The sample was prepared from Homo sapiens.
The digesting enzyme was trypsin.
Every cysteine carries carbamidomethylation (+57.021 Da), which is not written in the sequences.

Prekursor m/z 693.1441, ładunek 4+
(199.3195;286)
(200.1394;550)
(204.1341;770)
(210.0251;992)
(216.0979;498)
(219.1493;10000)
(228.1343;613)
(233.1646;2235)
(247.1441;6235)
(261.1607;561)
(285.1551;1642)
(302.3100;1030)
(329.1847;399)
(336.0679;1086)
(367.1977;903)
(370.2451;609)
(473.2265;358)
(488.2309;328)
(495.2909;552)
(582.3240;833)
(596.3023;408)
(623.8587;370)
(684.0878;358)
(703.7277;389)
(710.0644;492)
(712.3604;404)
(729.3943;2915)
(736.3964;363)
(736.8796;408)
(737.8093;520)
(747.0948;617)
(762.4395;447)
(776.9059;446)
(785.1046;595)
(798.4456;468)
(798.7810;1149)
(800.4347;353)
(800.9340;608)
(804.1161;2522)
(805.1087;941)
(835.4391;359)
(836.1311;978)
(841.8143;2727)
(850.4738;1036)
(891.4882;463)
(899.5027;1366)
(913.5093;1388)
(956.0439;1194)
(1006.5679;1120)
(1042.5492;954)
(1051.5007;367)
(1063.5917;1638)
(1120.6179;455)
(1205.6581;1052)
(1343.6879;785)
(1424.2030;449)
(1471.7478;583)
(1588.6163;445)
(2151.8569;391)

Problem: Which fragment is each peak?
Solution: [(204.1341, "y2"), (367.1977, "y3"), (495.2909, "y4"), (582.3240, "y5"), (729.3943, "y6"), (913.5093, "y8"), (1042.5492, "y9"), (1343.6879, "y12"), (736.3964, "y13^2"), (800.4347, "y14^2"), (899.5027, "y16^2"), (956.0439, "y17^2"), (1006.5679, "y18^2"), (1063.5917, "y19^2"), (747.0948, "y20^3"), (785.1046, "y21^3"), (1205.6581, "y22^2"), (804.1161, "y22^3"), (841.8143, "y23^3"), (247.1441, "b2"), (712.3604, "y6-NH3"), (219.1493, "a2"), (200.1394, "internal NL-CO"), (216.0979, "internal NT"), (228.1343, "internal NL"), (233.1646, "internal FI-CO"), (261.1607, "internal FI"), (285.1551, "internal IGN"), (800.9340, "y14^2 isotope")]

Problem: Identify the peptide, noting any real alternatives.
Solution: VFIGNLNTLVVKKSDVEAIFSKYGK 0.99

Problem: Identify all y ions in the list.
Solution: y2, y3, y4, y5, y6, y8, y9, y12, y13, y14, y16, y17, y18, y19, y20, y21, y22 and y23.

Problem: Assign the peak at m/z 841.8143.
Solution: The ion at m/z 841.8143 is y23^3, corresponding to the last 23 residues (IGNLNTLVVKKSDVEAIFSKYGK), charge 3+.